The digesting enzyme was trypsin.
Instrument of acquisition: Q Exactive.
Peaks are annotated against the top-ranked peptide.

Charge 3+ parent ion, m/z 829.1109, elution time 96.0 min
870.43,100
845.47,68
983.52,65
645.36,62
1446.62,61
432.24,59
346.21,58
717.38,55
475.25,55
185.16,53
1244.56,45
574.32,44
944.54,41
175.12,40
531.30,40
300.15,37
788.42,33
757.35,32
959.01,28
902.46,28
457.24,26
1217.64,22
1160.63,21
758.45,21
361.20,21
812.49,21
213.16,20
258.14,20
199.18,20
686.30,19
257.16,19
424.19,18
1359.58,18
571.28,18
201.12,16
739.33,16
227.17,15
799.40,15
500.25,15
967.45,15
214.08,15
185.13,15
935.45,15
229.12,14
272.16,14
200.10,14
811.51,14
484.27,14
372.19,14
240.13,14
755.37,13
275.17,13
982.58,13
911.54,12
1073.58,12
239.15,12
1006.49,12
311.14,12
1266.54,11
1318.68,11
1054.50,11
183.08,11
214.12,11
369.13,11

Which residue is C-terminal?
K, lysine.

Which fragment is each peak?
* 185.13 = int AL
* 199.18 = int LI-CO
* 200.10 = int QA
* 201.12 = int SL
* 227.17 = int LI
* 229.12 = int EV
* 239.15 = b3-H2O
* 240.13 = b3-NH3
* 257.16 = b3
* 258.14 = y2-NH3
* 272.16 = int SLA
* 275.17 = y2
* 300.15 = int DAL
* 346.21 = y3
* 372.19 = b4
* 457.24 = y4-H2O
* 475.25 = y4
* 500.25 = b5
* 571.28 = b6
* 574.32 = y5
* 645.36 = y6
* 686.30 = b7
* 757.35 = b8
* 845.47 = y8
* 870.43 = b9
* 944.54 = y9
* 983.52 = b10
* 1073.58 = y10
* 1160.63 = y11
* 1217.64 = y12
* 1318.68 = y13

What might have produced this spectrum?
{"AGKDQADALILATGSEVSLAVEAQK": "high"}